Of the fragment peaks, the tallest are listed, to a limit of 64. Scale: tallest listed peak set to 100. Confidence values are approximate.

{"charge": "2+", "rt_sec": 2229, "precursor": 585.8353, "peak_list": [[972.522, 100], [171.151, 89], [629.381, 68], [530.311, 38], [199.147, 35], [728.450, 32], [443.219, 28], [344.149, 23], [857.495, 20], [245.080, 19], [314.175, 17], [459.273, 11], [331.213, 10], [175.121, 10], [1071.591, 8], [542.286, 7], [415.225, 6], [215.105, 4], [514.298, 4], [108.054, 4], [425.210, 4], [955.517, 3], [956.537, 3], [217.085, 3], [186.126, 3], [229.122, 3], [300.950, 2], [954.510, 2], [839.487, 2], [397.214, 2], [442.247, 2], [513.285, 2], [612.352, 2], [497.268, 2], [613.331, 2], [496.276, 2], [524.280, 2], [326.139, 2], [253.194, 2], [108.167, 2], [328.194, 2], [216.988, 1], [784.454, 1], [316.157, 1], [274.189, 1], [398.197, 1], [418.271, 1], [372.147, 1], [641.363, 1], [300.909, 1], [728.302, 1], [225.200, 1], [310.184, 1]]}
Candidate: VVDEVVAQGVR (0.99)
Modifications: none | Theoretical neutral mass: 1169.6404 Da | Error: +13.3 ppm | Explained intensity: 93% | Observed mass: 1169.656 Da | Order not shown by the fragments: none
Annotation: 175.121 [y1] | 274.189 [y2] | 331.213 [y3] | 459.273 [y4] | 530.311 [y5] | 629.381 [y6] | 728.450 [y7] | 857.495 [y8] | 972.522 [y9] | 1071.591 [y10] | 199.147 [b2] | 314.175 [b3] | 443.219 [b4] | 542.286 [b5] | 641.363 [b6] | 442.247 [y4-NH3] | 513.285 [y5-NH3] | 612.352 [y6-NH3] | 839.487 [y8-H2O] | 954.510 [y9-H2O] | 425.210 [b4-H2O] | 524.280 [b5-H2O] | 171.151 [a2] | 415.225 [a4] | 215.105 [int VD] | 217.085 [int DE-CO] | 229.122 [int EV] | 245.080 [int DE] | 326.139 [int VDE-H2O] | 344.149 [int VDE]

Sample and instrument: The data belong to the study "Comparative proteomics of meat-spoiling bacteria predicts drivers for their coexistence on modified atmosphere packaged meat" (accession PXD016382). The sample: material: bacterial cells; medium: meat simulation medium; time: exponential growth phase. The proteins underwent trypsin digestion. Mass spectrometer: Q Exactive HF-X. Fragmentation method: HCD.